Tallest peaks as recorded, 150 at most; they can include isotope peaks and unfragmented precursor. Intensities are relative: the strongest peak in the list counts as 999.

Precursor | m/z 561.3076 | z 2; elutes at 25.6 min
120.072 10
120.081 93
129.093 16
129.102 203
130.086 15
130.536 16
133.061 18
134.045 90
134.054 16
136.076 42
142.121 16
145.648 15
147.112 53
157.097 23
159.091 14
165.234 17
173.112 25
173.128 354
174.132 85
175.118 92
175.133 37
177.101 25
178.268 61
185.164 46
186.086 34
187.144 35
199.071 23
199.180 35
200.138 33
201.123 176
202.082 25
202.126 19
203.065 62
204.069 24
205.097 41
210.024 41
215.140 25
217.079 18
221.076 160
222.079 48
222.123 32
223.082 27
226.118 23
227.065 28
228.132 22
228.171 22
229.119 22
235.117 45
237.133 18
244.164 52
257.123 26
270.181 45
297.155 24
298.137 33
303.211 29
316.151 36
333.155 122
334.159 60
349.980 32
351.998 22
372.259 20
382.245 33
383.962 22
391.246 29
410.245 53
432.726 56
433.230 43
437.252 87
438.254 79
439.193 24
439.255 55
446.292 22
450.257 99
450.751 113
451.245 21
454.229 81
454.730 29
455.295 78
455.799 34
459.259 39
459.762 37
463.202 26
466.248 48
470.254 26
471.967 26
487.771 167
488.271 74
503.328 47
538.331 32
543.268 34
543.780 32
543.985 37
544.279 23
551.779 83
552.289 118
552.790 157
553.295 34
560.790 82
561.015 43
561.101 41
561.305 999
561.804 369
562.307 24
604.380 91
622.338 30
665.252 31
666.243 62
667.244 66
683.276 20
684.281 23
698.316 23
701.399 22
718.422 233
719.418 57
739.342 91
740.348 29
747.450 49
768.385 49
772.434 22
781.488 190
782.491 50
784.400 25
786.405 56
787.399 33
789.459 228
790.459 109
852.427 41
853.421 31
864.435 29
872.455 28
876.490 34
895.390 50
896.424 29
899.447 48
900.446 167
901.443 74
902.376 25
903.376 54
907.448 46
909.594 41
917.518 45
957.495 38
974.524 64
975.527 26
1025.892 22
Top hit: FGQANTSLKR (confidence 99%)
PTMs: none
Chemical formula: C48H80N16O15
Precursor mass error: +1.6 ppm
Intensity explained: 39%
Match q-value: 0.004
Specificity: one end was not made by the enzyme
Stretches of unproven order: S7-L8
Annotated peaks:
175.118	y1 +R
303.211	y2 +K
503.328	y4 +SL
604.380	y5 +T
718.422	y6 +N
789.459	y7 +A
917.518	y8 +Q
459.259	y8^2
974.524	y9 +G
487.771	y9^2
205.097	b2 +FG
333.155	b3 +Q
701.399	y6-NH3
772.434	y7-NH3
450.257	y8-H2O^2
450.751	y8-NH3^2
957.495	y9-NH3
177.101	a2
552.790	parent-NH3^2
561.305	parent^2
257.123	int GQA
120.081	imm F
334.159	b3 iso1
459.762	y8^2 iso1
488.271	y9^2 iso1
553.295	parent-NH3^2 iso1
561.804	parent^2 iso1
562.307	parent^2 iso2
790.459	y7 iso1
975.527	y9 iso1

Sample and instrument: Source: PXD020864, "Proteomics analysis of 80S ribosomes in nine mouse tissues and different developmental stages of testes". Origin (species): Mus musculus. Recorded for this sample: material: liver; time: adult; extract: 80S ribosome (monosome) proteins. Digestion: trypsin. Instrument: Orbitrap Fusion Lumos; fragmentation: HCD.